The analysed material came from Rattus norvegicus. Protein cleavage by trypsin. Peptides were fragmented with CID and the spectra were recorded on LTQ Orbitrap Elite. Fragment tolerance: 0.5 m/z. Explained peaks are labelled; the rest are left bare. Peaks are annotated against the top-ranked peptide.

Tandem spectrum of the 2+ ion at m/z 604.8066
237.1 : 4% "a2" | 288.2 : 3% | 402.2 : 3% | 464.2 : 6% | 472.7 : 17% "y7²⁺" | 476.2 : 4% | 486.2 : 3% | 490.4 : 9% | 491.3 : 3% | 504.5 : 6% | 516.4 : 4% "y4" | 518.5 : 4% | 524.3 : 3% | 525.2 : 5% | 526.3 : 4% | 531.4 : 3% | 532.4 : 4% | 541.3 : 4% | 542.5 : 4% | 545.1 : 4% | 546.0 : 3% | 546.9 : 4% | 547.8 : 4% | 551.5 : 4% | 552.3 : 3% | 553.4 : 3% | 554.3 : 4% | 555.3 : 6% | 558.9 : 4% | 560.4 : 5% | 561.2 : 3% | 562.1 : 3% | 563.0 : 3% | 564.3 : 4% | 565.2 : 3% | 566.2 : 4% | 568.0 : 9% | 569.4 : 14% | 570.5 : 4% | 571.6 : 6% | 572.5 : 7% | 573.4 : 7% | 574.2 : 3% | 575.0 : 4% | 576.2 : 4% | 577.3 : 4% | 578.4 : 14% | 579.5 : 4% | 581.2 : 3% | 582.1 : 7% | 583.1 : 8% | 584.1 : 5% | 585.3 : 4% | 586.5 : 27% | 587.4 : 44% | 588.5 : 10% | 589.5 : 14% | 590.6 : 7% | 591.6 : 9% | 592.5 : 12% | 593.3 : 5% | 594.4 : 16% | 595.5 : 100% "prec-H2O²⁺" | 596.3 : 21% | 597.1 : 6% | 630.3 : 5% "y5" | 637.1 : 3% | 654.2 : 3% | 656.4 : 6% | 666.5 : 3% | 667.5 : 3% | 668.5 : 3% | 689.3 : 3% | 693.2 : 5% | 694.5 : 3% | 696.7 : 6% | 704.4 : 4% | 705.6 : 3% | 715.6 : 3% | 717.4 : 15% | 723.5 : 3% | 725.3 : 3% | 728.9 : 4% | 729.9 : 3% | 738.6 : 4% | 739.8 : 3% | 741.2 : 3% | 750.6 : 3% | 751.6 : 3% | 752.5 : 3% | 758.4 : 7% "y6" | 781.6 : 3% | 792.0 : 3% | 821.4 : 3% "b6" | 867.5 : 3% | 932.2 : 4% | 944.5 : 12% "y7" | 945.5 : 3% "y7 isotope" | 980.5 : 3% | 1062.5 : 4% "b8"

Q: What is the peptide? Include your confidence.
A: TYWQNQIQK
Estimated confidence: 99%

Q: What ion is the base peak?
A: Peak at m/z 595.5, assigned prec-H2O²⁺: the whole peptide after loss of water.

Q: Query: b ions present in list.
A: b6 and b8.